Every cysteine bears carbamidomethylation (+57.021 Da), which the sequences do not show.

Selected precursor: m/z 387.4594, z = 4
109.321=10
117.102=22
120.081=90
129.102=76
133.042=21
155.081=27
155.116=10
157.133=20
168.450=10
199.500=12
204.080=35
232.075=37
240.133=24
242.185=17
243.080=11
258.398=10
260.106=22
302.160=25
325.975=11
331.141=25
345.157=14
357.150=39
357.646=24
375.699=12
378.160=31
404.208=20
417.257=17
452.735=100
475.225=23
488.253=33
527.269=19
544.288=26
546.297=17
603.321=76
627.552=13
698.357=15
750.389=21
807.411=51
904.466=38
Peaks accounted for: 417.257 -> y(3), 546.297 -> y(4), 603.321 -> y(5), 302.160 -> y(5)^2, 750.389 -> y(6), 375.699 -> y(6)^2, 807.411 -> y(7), 404.208 -> y(7)^2, 904.466 -> y(8), 452.735 -> y(8)^2, 488.253 -> y(9)^2, 260.106 -> b(2), 331.141 -> b(3), 129.102 -> y(1)-18, 155.081 -> PG internal, 204.080 -> CA-28 internal, 232.075 -> CA internal, 242.185 -> IK internal, 345.157 -> CAI internal, 120.081 -> imm. F, 133.042 -> imm. C(cam)
Candidates, best first:
  VCAIKAPGFGENRK 99%
Molecular formula: C67H111N21O19S; Theoretical neutral mass: 1545.8086 Da; Intensity explained: 70%; Precursor neutral mass: 1545.808 Da; Order taken from the database: V1-C2, I4-K5, N12-K14

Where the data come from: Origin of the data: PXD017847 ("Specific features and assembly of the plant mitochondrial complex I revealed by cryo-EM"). Taxon: Brassica oleracea var. botrytis. Acquisition was done on Q Exactive.